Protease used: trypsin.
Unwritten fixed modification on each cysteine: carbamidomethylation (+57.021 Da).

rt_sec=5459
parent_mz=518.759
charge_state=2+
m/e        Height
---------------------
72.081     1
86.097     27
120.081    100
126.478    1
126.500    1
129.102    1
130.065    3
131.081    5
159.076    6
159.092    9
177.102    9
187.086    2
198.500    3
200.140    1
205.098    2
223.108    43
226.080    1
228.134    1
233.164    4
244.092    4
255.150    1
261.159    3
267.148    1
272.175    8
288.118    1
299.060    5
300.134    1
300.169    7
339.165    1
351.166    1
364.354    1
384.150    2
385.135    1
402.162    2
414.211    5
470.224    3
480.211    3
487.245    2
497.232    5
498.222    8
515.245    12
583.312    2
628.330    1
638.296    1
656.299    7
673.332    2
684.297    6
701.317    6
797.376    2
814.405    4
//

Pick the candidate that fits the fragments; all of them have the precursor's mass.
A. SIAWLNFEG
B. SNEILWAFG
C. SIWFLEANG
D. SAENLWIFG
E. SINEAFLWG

Candidate D, SAENLWIFG.

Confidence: secure, 99%
Interpreted peaks:
223.11: y(2)
159.08: b(2)
288.12: b(3)
402.16: b(4)
515.25: b(5)
701.32: b(6)
814.41: b(7)
205.10: y(2)-18
384.15: b(4)-18
385.14: b(4)-17
497.23: b(5)-18
498.22: b(5)-17
684.30: b(6)-17
797.38: b(7)-17
131.08: a(2)
673.33: a(6)
200.14: internal NL-28
226.08: internal EN-18
228.13: internal NL
233.16: internal IF-28
244.09: internal EN
261.16: internal IF
272.18: internal LW-28
300.17: internal LW
414.21: internal NLW
86.10: imm(L/I)
120.08: imm(F)
159.09: imm(W)